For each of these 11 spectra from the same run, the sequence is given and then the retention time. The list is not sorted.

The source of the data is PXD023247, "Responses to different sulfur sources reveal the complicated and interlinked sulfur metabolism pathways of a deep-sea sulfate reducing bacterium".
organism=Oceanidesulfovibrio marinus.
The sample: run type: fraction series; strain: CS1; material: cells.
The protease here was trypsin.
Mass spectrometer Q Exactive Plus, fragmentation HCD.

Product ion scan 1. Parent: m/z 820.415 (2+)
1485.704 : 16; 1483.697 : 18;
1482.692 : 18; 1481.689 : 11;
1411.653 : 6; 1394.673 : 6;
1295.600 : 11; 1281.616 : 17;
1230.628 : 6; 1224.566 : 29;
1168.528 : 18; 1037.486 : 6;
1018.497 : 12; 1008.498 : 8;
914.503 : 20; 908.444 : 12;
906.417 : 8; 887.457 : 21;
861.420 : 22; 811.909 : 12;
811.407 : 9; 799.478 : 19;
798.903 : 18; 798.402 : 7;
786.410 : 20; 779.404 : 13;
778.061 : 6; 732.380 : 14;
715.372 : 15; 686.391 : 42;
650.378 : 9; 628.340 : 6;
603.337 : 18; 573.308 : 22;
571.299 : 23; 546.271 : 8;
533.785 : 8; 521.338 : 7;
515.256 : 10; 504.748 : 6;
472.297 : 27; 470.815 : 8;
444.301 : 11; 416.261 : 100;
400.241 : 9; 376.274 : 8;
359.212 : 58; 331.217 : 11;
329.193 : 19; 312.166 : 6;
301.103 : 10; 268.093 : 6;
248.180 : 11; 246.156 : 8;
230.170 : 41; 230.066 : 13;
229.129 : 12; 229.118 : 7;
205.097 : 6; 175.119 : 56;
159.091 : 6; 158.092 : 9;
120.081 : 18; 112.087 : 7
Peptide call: (tmt)-EIMEEFTDAVAR
Confidence: 0.99
Peaks accounted for: 175.119 (y1); 246.156 (y2); 416.261 (y4); 779.404 (y7); 908.444 (y8); 1037.486 (y9); 1168.528 (y10); 1281.616 (y11); 359.212 (b1); 472.297 (b2); 603.337 (b3); 732.380 (b4); 861.420 (b5); 1008.498 (b6); 1224.566 (b8); 1295.600 (b9); 1394.673 (b10); 158.092 (y1-NH3); 229.129 (y2-NH3); 331.217 (a1); 444.301 (a2); 811.407 (prec-H2O++); 112.087 (immonium R-NH3); 120.081 (immonium F); 230.170 (intact tag); 811.909 (prec-H2O++ M+1)
Recorded at 45.8 min

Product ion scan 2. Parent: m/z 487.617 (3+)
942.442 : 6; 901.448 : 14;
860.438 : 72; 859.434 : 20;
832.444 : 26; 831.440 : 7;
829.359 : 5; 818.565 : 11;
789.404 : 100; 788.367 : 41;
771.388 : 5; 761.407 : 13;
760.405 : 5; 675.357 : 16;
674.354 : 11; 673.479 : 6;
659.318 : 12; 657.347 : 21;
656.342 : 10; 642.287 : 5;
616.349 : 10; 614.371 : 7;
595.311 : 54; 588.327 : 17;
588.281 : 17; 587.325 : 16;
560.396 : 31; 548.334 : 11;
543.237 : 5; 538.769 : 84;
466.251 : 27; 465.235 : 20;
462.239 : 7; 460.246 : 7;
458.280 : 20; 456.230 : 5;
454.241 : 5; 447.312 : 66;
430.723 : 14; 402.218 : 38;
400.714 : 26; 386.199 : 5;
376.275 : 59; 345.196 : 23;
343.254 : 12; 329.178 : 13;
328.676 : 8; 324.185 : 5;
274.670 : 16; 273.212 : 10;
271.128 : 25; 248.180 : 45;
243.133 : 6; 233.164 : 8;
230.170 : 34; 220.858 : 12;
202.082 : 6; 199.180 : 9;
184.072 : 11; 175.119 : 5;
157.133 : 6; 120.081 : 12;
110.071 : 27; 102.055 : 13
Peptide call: (tmt)-ENDAEILAK(tmt)
Confidence: 0.99
Peaks accounted for: 376.275 (y1); 447.312 (y2); 560.396 (y3); 673.479 (y4); 588.281 (b3); 659.318 (b4); 788.367 (b5); 901.448 (b6); 456.230 (b2-NH3); 642.287 (b4-NH3); 102.055 (immonium E); 230.170 (intact tag)
Recorded at 29.3 min

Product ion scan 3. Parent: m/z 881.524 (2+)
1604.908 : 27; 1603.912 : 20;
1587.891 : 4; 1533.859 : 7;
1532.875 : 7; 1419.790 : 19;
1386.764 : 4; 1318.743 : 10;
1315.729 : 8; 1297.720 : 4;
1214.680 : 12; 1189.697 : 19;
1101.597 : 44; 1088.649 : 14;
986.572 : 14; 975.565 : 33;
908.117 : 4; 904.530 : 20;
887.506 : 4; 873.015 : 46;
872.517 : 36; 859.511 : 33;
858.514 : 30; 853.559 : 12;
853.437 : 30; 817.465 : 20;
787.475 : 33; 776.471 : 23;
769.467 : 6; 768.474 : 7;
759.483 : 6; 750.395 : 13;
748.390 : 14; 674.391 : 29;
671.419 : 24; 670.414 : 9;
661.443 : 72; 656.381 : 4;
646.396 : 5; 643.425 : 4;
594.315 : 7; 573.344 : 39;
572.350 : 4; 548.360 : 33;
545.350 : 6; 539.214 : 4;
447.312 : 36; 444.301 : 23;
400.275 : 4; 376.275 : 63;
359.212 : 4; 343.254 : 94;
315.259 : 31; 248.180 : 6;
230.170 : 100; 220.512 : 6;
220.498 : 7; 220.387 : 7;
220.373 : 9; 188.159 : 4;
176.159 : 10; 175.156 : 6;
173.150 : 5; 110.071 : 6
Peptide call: (tmt)-LTETLAQDLTAK(tmt)
Confidence: 0.99
Peaks accounted for: 376.275 (y1); 447.312 (y2); 548.360 (y3); 661.443 (y4); 776.471 (y5); 904.530 (y6); 975.565 (y7); 1088.649 (y8); 1189.697 (y9); 1318.743 (y10); 1419.790 (y11); 343.254 (b1); 444.301 (b2); 573.344 (b3); 674.391 (b4); 787.475 (b5); 858.514 (b6); 986.572 (b7); 1101.597 (b8); 1214.680 (b9); 1315.729 (b10); 1386.764 (b11); 887.506 (y6-NH3); 656.381 (b4-H2O); 769.467 (b5-H2O); 1297.720 (b10-H2O); 315.259 (a1); 545.350 (a3); 646.396 (a4); 759.483 (a5); 872.517 (prec-H2O++); 873.015 (prec-NH3++); 230.170 (intact tag); 859.511 (b6 M+1)
Recorded at 46.9 min

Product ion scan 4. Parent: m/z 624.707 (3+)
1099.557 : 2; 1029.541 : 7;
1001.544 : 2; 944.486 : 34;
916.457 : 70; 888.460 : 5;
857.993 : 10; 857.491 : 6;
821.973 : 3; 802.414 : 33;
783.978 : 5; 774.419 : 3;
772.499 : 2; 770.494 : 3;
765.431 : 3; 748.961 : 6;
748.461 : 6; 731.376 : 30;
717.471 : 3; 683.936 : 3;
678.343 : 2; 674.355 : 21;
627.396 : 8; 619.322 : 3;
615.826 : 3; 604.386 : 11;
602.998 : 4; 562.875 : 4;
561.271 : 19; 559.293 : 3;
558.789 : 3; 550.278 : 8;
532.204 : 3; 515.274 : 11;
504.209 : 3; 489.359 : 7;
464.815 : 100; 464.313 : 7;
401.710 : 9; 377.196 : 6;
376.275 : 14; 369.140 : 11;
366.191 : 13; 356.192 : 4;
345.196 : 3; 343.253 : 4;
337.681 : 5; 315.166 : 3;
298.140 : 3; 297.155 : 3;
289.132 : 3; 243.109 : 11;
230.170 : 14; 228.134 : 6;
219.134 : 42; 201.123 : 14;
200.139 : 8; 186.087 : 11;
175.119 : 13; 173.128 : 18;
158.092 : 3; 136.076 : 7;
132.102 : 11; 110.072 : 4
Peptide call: (tmt)-LIK(tmt)DPVEIEAMR
Confidence: 0.99
Peaks accounted for: 175.119 (y1); 377.196 (y3); 619.322 (y5); 944.486 (y8); 765.431 (y11++); 343.253 (b1); 464.815 (b4++); 562.875 (b6++); 627.396 (b7++); 683.936 (b8++); 748.461 (b9++); 783.978 (b10++); 158.092 (y1-NH3); 289.132 (y2-NH3); 230.170 (intact tag); 748.961 (b9++ M+1)
Probably mixed in: (tmt)-DSELGANISI [z=2] - 132.102 (y1); 219.134 (y2); 561.271 (b3); 674.355 (b4); 731.376 (b5); 802.414 (b6); 916.457 (b7); 1029.541 (b8)
Recorded at 41.0 min

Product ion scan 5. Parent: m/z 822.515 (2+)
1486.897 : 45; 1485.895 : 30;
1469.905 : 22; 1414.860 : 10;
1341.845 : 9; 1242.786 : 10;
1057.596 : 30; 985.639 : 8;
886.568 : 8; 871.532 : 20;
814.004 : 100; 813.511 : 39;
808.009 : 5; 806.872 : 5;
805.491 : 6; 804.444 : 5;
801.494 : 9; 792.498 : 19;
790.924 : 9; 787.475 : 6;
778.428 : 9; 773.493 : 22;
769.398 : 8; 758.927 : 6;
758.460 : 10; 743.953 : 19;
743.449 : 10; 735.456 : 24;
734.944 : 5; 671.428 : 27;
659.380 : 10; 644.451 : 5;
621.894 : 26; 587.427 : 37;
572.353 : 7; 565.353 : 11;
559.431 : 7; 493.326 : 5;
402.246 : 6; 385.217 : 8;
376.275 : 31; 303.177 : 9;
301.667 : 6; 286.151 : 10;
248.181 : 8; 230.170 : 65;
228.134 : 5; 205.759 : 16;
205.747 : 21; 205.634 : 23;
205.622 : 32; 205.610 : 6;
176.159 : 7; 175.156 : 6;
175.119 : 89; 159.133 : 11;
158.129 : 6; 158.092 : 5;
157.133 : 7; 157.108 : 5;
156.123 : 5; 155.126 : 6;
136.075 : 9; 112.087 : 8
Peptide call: (tmt)-K(tmt)GEIVSGIVQR
Confidence: 0.99
Peaks accounted for: 175.119 (y1); 303.177 (y2); 402.246 (y3); 572.353 (y5); 659.380 (y6); 758.460 (y7); 871.532 (y8); 1057.596 (y10); 587.427 (b1); 644.451 (b2); 773.493 (b3); 886.568 (b4); 985.639 (b5); 493.326 (b5++); 565.353 (b7++); 1242.786 (b8); 621.894 (b8++); 1341.845 (b9); 671.428 (b9++); 1469.905 (b10); 735.456 (b10++); 157.108 (y1-H2O); 158.092 (y1-NH3); 286.151 (y2-NH3); 385.217 (y3-NH3); 559.431 (a1); 813.511 (prec-H2O++); 814.004 (prec-NH3++); 228.134 (int(VQ)); 112.087 (immonium R-NH3); 230.170 (intact tag)
Recorded at 27.0 min

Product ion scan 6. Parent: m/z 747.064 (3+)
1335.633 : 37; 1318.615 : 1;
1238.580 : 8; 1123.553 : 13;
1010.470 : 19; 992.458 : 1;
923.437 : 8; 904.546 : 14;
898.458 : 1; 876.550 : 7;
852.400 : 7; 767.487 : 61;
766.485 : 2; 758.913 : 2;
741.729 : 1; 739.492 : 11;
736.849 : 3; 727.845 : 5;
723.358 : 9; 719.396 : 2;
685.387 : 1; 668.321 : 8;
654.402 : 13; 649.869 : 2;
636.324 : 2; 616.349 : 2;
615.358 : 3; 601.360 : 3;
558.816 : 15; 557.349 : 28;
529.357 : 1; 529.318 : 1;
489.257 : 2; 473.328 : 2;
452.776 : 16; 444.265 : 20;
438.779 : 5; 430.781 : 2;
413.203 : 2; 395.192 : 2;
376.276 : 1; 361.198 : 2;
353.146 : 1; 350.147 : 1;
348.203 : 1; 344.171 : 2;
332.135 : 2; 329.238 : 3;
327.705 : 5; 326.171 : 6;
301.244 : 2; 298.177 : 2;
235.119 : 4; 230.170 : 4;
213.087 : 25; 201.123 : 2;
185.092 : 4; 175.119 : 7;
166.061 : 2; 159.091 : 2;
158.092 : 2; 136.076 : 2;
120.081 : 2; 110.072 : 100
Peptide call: (tmt)-VDLPIHPDISAESFQWR
Confidence: 0.99
Peaks accounted for: 175.119 (y1); 361.198 (y2); 489.257 (y3); 636.324 (y4); 723.358 (y5); 852.400 (y6); 923.437 (y7); 1010.470 (y8); 1123.553 (y9); 1238.580 (y10); 1335.633 (y11); 668.321 (y11++); 736.849 (y12++); 898.458 (y15++); 329.238 (b1); 444.265 (b2); 557.349 (b3); 654.402 (b4); 767.487 (b5); 904.546 (b6); 452.776 (b6++); 558.816 (b8++); 615.358 (b9++); 758.913 (b12++); 158.092 (y1-NH3); 344.171 (y2-NH3); 992.458 (y8-H2O); 1318.615 (y11-NH3); 727.845 (y12-H2O++); 649.869 (b10-H2O++); 685.387 (b11-H2O++); 301.244 (a1); 529.357 (a3); 739.492 (a5); 876.550 (a6); 185.092 (int(PD-CO)); 201.123 (int(IS)); 213.087 (int(PD)); 235.119 (int(HP)); 326.171 (int(DLP)); 348.203 (int(PIH)); 350.147 (int(HPD)); 413.203 (int(PDIS)); 110.072 (immonium H); 120.081 (immonium F); 159.091 (immonium W); 230.170 (intact tag)
Recorded at 49.5 min

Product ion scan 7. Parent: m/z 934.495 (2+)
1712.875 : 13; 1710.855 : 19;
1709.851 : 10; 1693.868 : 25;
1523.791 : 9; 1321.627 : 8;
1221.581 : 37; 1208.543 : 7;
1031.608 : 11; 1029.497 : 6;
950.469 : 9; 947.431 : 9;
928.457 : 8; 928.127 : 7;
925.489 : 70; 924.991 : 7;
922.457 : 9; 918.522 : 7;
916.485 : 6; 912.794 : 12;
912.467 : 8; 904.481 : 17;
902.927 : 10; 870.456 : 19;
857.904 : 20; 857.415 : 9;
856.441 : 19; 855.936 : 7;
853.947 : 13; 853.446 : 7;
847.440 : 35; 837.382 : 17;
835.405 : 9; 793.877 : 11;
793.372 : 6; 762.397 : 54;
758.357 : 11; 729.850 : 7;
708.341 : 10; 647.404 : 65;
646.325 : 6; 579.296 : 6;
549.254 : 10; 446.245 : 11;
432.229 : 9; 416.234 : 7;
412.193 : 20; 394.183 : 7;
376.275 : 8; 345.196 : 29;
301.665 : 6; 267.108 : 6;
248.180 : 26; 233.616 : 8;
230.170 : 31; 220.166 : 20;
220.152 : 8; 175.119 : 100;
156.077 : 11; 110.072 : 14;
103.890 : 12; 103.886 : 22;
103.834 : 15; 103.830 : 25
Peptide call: (tmt)-DSFEELGVDK(tmt)DR
Confidence: 0.99
Peaks accounted for: 175.119 (y1); 647.404 (y3); 918.522 (y6); 1031.608 (y7); 1523.791 (y11); 762.397 (y11++); 345.196 (b1); 432.229 (b2); 579.296 (b3); 708.341 (b4); 837.382 (b5); 950.469 (b6); 1221.581 (b9); 1693.868 (b11); 847.440 (b11++); 925.489 (prec-H2O++); 230.170 (intact tag)
Recorded at 30.4 min

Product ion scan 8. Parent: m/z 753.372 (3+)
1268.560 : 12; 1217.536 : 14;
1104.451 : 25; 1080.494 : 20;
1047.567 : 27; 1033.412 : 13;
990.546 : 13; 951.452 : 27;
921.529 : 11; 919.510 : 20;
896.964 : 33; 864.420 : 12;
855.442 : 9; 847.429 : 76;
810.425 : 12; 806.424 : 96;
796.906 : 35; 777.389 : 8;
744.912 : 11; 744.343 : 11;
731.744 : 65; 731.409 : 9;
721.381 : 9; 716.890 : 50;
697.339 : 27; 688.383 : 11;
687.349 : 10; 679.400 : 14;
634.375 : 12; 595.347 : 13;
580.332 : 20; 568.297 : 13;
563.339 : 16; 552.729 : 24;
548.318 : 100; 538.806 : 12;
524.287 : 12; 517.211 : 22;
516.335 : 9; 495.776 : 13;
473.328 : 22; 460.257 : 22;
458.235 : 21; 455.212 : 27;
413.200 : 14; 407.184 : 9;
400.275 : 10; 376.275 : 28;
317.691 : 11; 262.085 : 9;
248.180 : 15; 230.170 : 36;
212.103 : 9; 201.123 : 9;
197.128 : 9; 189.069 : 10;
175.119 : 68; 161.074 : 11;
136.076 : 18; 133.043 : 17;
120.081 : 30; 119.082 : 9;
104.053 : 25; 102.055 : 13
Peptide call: (tmt)-VAYAGDLAGMESSNDPYLR
Confidence: 0.99
Peaks accounted for: 175.119 (y1); 548.318 (y4); 777.389 (y6); 864.420 (y7); 951.452 (y8); 1080.494 (y9); 1268.560 (y11); 400.275 (b2); 563.339 (b3); 634.375 (b4); 806.424 (b6); 919.510 (b7); 990.546 (b8); 1047.567 (b9); 102.055 (immonium E); 104.053 (immonium M); 136.076 (immonium Y); 230.170 (intact tag)
Recorded at 41.6 min

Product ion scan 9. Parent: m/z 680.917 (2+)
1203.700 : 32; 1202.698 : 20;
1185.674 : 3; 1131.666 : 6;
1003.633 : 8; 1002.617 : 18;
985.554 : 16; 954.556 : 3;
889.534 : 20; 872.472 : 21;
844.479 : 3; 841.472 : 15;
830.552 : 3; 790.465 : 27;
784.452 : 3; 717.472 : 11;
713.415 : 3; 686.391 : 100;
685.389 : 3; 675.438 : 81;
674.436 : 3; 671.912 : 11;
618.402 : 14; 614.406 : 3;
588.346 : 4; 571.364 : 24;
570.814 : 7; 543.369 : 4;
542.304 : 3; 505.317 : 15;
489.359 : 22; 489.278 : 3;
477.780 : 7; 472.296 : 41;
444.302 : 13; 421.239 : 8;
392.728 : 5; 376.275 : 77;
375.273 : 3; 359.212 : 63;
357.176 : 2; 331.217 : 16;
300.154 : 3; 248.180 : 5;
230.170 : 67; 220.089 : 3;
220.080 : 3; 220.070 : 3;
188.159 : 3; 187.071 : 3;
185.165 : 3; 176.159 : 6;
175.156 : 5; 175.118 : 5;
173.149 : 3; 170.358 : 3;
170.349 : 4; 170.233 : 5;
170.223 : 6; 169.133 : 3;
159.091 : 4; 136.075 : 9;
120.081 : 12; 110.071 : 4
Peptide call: (tmt)-EIVDWIK(tmt)
Confidence: 0.99
Peaks accounted for: 376.275 (y1); 489.359 (y2); 675.438 (y3); 790.465 (y4); 889.534 (y5); 1002.617 (y6); 359.212 (b1); 472.296 (b2); 571.364 (b3); 686.391 (b4); 872.472 (b5); 985.554 (b6); 331.217 (a1); 444.302 (a2); 543.369 (a3); 844.479 (a5); 671.912 (prec-H2O++); 159.091 (immonium W); 230.170 (intact tag)
Probably mixed in: (tmt)-QIAGNAGLEGAIVLEK(tmt) [z=3] - 505.317 (y2); 618.402 (y3); 713.415 (b5); 717.472 (y4); 784.452 (b6); 830.552 (y5); 841.472 (b7); 954.556 (b8)
Recorded at 47.2 min

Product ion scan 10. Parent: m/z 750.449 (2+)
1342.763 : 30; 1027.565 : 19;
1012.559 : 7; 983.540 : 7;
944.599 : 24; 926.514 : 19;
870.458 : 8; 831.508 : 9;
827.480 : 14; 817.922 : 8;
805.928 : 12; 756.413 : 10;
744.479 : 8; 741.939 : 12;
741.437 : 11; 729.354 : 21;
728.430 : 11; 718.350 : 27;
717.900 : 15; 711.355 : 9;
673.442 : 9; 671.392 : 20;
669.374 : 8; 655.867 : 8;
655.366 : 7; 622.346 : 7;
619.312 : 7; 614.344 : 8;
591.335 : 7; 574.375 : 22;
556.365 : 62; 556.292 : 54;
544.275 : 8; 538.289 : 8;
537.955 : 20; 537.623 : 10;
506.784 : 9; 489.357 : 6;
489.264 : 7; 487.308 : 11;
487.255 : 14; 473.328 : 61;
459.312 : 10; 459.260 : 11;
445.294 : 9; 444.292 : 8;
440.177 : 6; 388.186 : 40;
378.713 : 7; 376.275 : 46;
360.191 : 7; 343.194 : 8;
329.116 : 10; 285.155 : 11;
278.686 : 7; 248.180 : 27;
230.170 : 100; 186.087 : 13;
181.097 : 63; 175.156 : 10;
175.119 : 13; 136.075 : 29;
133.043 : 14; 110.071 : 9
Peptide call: (tmt)-PNDLSAVTPK(tmt)
Confidence: 0.99
Peaks accounted for: 376.275 (y1); 473.328 (y2); 574.375 (y3); 673.442 (y4); 744.479 (y5); 831.508 (y6); 944.599 (y7); 556.292 (b3); 669.374 (b4); 756.413 (b5); 926.514 (b7); 1027.565 (b8); 556.365 (y3-H2O); 538.289 (b3-H2O); 741.437 (prec-H2O++); 741.939 (prec-NH3++); 230.170 (intact tag)
Recorded at 30.3 min

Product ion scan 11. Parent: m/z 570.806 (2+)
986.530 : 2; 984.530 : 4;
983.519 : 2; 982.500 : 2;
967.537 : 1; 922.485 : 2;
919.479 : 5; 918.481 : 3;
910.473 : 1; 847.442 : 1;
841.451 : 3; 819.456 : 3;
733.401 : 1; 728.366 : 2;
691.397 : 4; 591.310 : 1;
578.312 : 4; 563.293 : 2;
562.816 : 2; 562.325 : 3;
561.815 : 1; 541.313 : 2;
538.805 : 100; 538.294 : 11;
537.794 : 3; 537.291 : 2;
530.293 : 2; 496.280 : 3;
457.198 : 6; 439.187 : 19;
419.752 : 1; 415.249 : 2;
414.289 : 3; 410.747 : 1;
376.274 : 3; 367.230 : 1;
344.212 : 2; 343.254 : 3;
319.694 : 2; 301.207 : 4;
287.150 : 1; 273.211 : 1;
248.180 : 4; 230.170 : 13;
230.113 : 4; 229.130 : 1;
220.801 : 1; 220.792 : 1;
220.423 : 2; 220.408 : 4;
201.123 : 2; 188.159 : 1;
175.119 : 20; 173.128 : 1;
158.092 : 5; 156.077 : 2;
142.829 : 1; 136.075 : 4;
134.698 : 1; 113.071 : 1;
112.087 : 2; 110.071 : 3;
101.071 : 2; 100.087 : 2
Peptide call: (tmt)-NAYIQM(ox)R
Confidence: 0.99
Peaks accounted for: 175.119 (y1); 563.293 (y4); 344.212 (b1); 415.249 (b2); 578.312 (b3); 691.397 (b4); 819.456 (b5); 158.092 (y1-NH3); 733.401 (y6-CH4SO); 538.805 (prec-CH4SO++); 101.071 (immonium Q); 112.087 (immonium R-NH3); 136.075 (immonium Y); 230.170 (intact tag)
Probably mixed in: (tmt)-ALHSLSER [z=2] - 414.289 (b2); 591.310 (y5); 728.366 (y6); 841.451 (y7); 967.537 (b7)
Recorded at 13.7 min